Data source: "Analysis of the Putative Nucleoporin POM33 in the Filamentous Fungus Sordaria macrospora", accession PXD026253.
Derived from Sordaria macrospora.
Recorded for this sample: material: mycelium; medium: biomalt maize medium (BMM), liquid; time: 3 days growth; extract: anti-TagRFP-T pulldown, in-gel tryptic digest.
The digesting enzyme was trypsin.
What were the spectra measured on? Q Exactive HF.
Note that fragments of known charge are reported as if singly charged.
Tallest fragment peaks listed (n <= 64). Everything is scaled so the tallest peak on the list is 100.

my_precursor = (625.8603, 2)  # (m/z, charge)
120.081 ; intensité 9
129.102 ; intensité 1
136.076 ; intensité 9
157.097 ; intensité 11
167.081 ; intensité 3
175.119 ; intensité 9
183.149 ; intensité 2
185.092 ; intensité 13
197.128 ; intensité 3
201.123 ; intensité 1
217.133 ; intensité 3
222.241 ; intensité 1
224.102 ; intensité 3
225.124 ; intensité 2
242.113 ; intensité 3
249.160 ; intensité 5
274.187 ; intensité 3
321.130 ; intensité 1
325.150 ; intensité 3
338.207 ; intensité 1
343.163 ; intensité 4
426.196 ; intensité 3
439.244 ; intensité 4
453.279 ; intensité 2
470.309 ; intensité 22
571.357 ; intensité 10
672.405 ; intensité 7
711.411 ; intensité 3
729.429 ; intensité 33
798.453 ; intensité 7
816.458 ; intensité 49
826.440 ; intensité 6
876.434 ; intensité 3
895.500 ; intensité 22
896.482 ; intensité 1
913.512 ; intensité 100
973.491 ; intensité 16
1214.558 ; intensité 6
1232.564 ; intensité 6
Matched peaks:
mz,ion
157.10,internal PS-CO
167.08,internal PS-H2O
175.12,y1
185.09,internal PS
197.13,a2
224.10,internal PSG-H2O
225.12,b2
242.11,internal PSG
274.19,y2
338.21,b3
343.16,internal PSGT
453.28,y4-NH3
470.31,y4
571.36,y5
672.41,y6
711.41,y7-H2O
729.43,y7
798.45,y8-H2O
816.46,y8
895.50,y9-H2O
896.48,y9-NH3
913.51,y9
Hits: {"[Gln->pyro-Glu]-QLLPSGTTPVVR": "99%"}
Mods: cyclisation to pyroglutamate on the N-terminus; Formula: C56H95N15O17; Backbone bonds with an ion: 9 of 11; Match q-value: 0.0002; Protein match: Squalene monooxygenase (SMACR_00934, A0A8S8ZTE7); Residues: 229-240; Organism: Sordaria macrospora; Residues whose order the peaks leave open: Q1-L2, P9-V10